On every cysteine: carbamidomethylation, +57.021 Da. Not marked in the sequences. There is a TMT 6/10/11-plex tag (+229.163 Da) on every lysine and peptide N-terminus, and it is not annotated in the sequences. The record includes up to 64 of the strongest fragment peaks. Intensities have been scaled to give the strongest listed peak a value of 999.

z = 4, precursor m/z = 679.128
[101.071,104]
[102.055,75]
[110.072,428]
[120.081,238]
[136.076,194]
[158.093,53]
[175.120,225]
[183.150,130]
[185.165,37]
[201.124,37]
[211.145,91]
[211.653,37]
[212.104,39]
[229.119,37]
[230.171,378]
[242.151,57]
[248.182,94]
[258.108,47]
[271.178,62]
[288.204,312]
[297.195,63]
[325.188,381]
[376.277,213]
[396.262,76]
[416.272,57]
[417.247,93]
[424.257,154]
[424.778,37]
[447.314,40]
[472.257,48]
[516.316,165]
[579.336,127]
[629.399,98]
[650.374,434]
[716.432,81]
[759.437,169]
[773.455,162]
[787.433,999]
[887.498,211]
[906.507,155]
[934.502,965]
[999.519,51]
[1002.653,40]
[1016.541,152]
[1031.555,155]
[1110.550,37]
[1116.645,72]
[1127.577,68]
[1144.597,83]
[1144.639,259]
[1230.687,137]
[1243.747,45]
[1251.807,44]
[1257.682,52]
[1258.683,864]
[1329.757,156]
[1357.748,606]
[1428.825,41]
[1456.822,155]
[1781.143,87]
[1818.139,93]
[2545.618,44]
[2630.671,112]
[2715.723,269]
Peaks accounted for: {"y1+": 175.120, "y2+": 288.204, "y3+": 417.247, "y4+": 516.316, "y5+": 629.399, "y6+": 716.432, "y7+": 773.455, "y8+": 887.498, "y9+": 1016.541, "y10+": 1144.597, "y11+": 1257.682, "b2+": 416.272, "b3+": 579.336, "b4+": 650.374, "b5+": 787.433, "b6+": 934.502, "b7+": 1031.555, "b8+": 1144.639, "b9+": 1258.683, "b10+": 1357.748, "b11+": 1456.822, "y1-NH3+": 158.093, "y2-NH3+": 271.178, "y10-NH3+": 1127.577, "a5+": 759.437, "a6+": 906.507, "a8+": 1116.645, "a9+": 1230.687, "a10+": 1329.757, "a11+": 1428.825, "int PI-CO": 183.150, "int SL": 201.124, "int PI": 211.145, "int VE": 229.119, "int IQ": 242.151, "int QE": 258.108, "int PIN": 325.188, "int PINV": 424.257, "int FPIN": 472.257, "imm. Q": 101.071, "imm. E": 102.055, "imm. H": 110.072, "imm. F": 120.081, "imm. Y": 136.076, "intact tag": 230.171}
Likeliest peptide: SVYAHFPINVVIQENGSLVEIR
How sure: 0.99
PTMs: only the fixed ones
Chemical formula: C121[13C]4H198N31[15N]O35
Monoisotopic mass: 2712.4802 Da
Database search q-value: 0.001
Organism: Homo sapiens
Order not fixed by the main ion series: S1-V2

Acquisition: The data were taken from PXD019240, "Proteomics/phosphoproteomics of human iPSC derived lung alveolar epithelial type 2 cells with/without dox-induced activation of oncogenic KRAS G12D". Species: Homo sapiens. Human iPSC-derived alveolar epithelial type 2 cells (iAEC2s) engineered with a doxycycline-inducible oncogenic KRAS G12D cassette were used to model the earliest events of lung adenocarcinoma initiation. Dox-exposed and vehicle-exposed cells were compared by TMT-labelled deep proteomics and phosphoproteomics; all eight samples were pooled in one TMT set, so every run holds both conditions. The sample: strain: iPSC line with NKX2-1 GFP and SFTPC tdTomato reporters; material: iPSC-derived alveolar epithelial type 2 cells; genotype: doxycycline-inducible KRAS G12D in AAVS1; extract: whole proteome; tmt mix: doxycycline vs vehicle. Digestion was done with trypsin. The mass spectrometer used for acquisition was Q Exactive HF-X. The peak lists were processed by MaxQuant, which moves fragments of known charge to their 1+ m/z.